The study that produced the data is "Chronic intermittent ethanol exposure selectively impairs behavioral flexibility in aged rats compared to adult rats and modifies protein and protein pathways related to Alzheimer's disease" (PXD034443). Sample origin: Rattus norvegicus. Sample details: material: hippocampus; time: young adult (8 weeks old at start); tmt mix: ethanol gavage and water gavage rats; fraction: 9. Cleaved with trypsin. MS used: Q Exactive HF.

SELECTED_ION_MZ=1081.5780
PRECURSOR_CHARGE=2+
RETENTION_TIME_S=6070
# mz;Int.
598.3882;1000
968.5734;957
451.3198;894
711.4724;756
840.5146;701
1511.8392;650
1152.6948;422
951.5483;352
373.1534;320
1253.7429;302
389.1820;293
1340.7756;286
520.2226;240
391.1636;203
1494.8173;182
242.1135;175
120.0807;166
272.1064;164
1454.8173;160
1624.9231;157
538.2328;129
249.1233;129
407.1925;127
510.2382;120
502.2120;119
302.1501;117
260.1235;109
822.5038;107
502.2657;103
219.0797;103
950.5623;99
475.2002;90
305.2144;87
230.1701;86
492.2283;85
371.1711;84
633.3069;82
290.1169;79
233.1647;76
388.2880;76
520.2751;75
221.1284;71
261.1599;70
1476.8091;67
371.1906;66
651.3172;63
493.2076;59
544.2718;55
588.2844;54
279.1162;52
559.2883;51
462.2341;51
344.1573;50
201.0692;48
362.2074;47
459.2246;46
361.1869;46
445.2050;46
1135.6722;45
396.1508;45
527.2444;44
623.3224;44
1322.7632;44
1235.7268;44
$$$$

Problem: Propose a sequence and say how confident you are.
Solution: MSATFIGNSTAIQELFK(tmtpro) 0.99

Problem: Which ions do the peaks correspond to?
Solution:
- 120.0807: F immonium
- 201.0692: b2-H2O
- 219.0797: b2
- 221.1284: int(TF-CO)
- 233.1647: int(FI-CO)
- 242.1135: int(SAT-H2O)
- 249.1233: int(TF)
- 260.1235: int(SAT)
- 261.1599: int(FI)
- 272.1064: b3-H2O
- 290.1169: b3
- 305.2144: cleaved tag
- 362.2074: int(TFI)
- 371.1906: int(IQE)
- 373.1534: b4-H2O
- 391.1636: b4
- 407.1925: int(SATF)
- 451.3198: y1
- 510.2382: a5
- 520.2226: b5-H2O
- 538.2328: b5
- 598.3882: y2
- 623.3224: a6
- 633.3069: b6-H2O
- 651.3172: b6
- 711.4724: y3
- 822.5038: y4-H2O
- 840.5146: y4
- 950.5623: y5-H2O
- 951.5483: y5-NH3
- 968.5734: y5
- 1135.6722: y7-NH3
- 1152.6948: y7
- 1235.7268: y8-H2O
- 1253.7429: y8
- 1322.7632: y9-H2O
- 1340.7756: y9
- 1454.8173: y10
- 1494.8173: y11-NH3
- 1511.8392: y11
- 1624.9231: y12

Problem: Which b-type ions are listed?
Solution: b2, b3, b4, b5 and b6.

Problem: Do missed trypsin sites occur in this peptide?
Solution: No site was missed.